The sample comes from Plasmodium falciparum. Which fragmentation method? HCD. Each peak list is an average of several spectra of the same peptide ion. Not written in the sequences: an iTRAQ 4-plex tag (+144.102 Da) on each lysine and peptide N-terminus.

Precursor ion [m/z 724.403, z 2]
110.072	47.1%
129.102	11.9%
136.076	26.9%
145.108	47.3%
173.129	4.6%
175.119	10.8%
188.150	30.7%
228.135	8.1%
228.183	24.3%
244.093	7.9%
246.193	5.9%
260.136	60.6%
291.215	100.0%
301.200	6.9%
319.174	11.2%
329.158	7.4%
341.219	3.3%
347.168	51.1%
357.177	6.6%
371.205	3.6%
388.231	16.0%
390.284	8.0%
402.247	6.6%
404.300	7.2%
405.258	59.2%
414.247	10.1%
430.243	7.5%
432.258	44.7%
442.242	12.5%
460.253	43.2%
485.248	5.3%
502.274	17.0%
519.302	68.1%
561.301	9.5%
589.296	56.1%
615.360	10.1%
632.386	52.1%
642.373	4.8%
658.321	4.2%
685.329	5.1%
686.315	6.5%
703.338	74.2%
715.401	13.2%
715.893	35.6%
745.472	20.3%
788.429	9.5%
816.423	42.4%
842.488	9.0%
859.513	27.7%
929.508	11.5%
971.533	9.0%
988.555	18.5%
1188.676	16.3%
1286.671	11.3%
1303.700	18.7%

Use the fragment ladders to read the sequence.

Given a precursor m/z of 724.403 and a charge of 2+, the neutral mass equals 1446.791 Da.

y series from the C-terminal end, starting value H2O + H+ (19.018):
y1 291.215: +272.197 = K(+144.10)
y2 405.258: +114.043 = N
y3 519.302: +114.044 = N
y4 632.386: +113.084 = L/I
y5 745.472: +113.086 = L/I
y6 859.513: +114.041 = N
y7 988.555: +129.042 = E
y9 1188.676: +200.121 = tentatively L/I + S, or T + V, order unknown
The whole peptide (MH+) lies 259.12 above the last y ion, matching D with the terminal +144.10

The b-ion series, read from the N-terminus, with a start of 1.007 (one proton):
b1 260.136: +259.129 = D with the terminal +144.10
b2 347.168: +87.032 = S
b3 460.253: +113.085 = L/I
b4 589.296: +129.043 = E
b5 703.338: +114.042 = N
b6 816.423: +113.085 = L/I
b7 929.508: +113.085 = L/I
Subtract the last b ion from the whole peptide (MH+, less water): 500.28 = residues not identified by this step

This spectrum was matched to DSLENLLNNK, which has a computed mass of 1446.792 Da. The mass differences alone cannot distinguish L from I.

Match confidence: 99%
What each peak is:
  145.108 whole tag
  228.135 internal NL
  244.093 internal EN
  260.136 b1
  291.215 y1
  319.174 a2
  329.158 b2-H2O
  341.219 internal NLL
  347.168 b2
  357.177 internal LEN
  388.231 y2-NH3
  405.258 y2
  432.258 a3
  442.242 b3-H2O
  460.253 b3
  502.274 y3-NH3
  519.302 y3
  561.301 a4
  589.296 b4
  615.360 y4-NH3
  632.386 y4
  685.329 b5-H2O
  686.315 b5-NH3
  703.338 b5
  715.401 precursor-H2O++
  715.893 precursor-NH3++
  745.472 y5
  788.429 a6
  816.423 b6
  842.488 y6-NH3
  859.513 y6
  929.508 b7
  971.533 y7-NH3
  988.555 y7
  1188.676 y9